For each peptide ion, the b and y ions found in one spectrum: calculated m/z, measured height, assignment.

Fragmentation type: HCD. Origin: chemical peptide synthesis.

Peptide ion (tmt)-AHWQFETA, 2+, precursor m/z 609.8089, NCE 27
191.103(220) y2+; 301.207(30) b1+; 320.145(20) y3+; 376.706(819) b4++; 438.266(300) b2+
450.240(529) b5++; 467.214(50) y4+; 514.761(999) b6++; 565.285(360) b7++; 624.346(230) b3+
752.404(340) b4+; 899.473(100) b5+; 1028.515(100) b6+

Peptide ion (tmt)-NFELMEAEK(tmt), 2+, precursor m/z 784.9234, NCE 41
344.213(619) b1+; 376.276(999) y1+; 491.282(290) b2+; 505.318(430) y2+; 576.355(210) y3+
620.324(819) b3+; 705.398(200) y4+; 733.408(460) b4+; 836.439(150) y5+; 864.449(150) b5+
949.523(60) y6+; 993.491(140) b6+; 1064.528(60) b7+; 1078.565(30) y7+; 1225.634(20) y8+

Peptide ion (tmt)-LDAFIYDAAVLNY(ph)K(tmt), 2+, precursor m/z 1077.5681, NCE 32
343.254(500) b1+; 376.276(909) y1+; 458.281(999) b2+; 529.318(460) b3+; 619.305(300) y2+
676.387(849) b4+; 733.348(400) y3+; 789.471(749) b5+; 846.432(490) y4+; 945.501(320) y5+
1067.561(769) b7+; 1087.575(659) y7+; 1138.598(230) b8+; 1202.602(190) y8+; 1209.635(480) b9+
1308.704(260) b10+; 1365.665(559) y9+

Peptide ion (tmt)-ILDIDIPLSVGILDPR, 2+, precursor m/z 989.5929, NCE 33
175.119(70) y1+; 272.172(999) y2+; 343.254(70) b1+; 456.338(40) b2+; 571.365(150) b3+
684.449(30) b4+; 799.476(260) b5+; 912.560(130) b6+; 1009.613(20) b7+; 1066.625(30) y10+
1122.697(20) b8+; 1179.710(30) y11+; 1294.737(10) y12+; 1707.014(40) b14+

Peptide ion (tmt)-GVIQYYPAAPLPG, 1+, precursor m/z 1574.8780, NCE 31
173.092(150) y2+; 287.192(40) b1+; 383.229(60) y4+; 386.260(190) b2+; 499.344(260) b3+
622.356(80) y7+; 627.403(569) b4+; 785.419(60) y8+; 790.466(829) b5+; 953.529(999) b6+
1050.582(40) b7+; 1121.619(280) b8+; 1192.656(360) b9+; 1402.793(50) b11+

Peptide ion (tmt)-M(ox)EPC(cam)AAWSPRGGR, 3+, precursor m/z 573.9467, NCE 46
175.119(558) y1+; 232.140(95) y2+; 271.662(284) y5++; 289.162(484) y3+; 315.178(137) y6++
377.206(179) b1+; 408.217(158) y7++; 443.736(105) y8++; 445.263(21) y4+; 479.254(242) y9++
506.248(579) b2+; 542.316(200) y5+; 559.270(168) y10++; 603.301(32) b3+; 607.796(999) y11++
629.348(221) y6+; 672.317(273) y12++; 763.332(84) b4+; 815.427(179) y7+; 834.369(63) b5+
886.464(126) y8+; 905.406(42) b6+; 957.501(116) y9+; 1117.532(74) y10+; 1214.585(63) y11+
1343.627(32) y12+

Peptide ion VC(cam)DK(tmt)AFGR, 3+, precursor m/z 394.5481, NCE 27
175.119(20) y1+; 232.140(30) y2+; 260.106(50) b2+; 366.699(20) b4++; 375.133(10) b3+
379.209(60) y3+; 404.256(220) y5++; 450.246(100) y4+; 461.769(769) y6++; 541.784(999) y7++

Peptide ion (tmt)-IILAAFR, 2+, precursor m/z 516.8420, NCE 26
175.119(819) y1+; 322.187(30) y2+; 343.254(569) b1+; 393.224(50) y3+; 456.338(240) b2+
464.262(120) y4+; 569.422(230) b3+; 577.346(190) y5+; 640.460(400) b4+; 690.430(699) y6+
711.497(999) b5+; 858.565(539) b6+

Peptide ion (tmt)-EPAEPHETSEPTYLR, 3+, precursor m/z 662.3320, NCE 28
175.119(60) y1+; 288.203(10) y2+; 359.213(100) b1+; 445.732(400) b6++; 510.253(390) b7++
527.303(70) b3+; 560.777(180) b8++; 604.293(60) b9++; 616.799(140) y10++; 649.367(330) y5+
665.325(999) y11++; 668.815(200) b10++; 753.398(90) b5+; 767.865(10) b12++; 778.409(60) y6+
813.892(40) y14++; 849.396(10) b13++; 865.441(130) y7+; 890.457(10) b6+; 905.938(20) b14++
966.489(230) y8+; 1095.532(190) y9+; 1232.591(20) y10+